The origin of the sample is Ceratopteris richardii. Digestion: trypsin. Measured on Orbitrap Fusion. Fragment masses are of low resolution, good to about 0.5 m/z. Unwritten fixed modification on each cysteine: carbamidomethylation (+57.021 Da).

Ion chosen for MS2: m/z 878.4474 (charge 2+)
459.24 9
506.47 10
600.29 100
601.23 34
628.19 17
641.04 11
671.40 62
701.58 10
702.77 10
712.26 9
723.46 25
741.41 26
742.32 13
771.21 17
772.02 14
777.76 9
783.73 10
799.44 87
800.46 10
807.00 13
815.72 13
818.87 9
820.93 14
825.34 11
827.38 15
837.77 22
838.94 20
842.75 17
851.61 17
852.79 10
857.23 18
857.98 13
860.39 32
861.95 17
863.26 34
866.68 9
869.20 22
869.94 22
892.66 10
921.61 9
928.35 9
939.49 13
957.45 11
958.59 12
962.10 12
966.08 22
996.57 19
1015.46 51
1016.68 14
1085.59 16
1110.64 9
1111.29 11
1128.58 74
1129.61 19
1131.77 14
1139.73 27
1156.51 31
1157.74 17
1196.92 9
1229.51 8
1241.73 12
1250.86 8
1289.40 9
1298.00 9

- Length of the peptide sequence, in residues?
  Number of residues: 19.

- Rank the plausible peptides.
  ASEGGLIISEGAAPAAEGR [confident]

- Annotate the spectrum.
  600.29: y6 | 671.40: y7 | 799.44: y9 | 928.35: y10 | 1015.46: y11 | 1128.58: y12 | 1241.73: y13 | 628.19: b7 | 741.41: b8 | 957.45: b10 | 1085.59: b12 | 1156.51: b13 | 723.46: b8-H2O | 939.49: b10-H2O | 996.57: b11-H2O | 601.23: y6 isotope | 800.46: y9 isotope | 1129.61: y12 isotope

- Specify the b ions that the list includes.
  b7, b8, b10, b12 and b13.

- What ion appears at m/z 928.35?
  That peak, m/z 928.35, is y10: the last 10 residues (EGAAPAAEGR), charge 1+.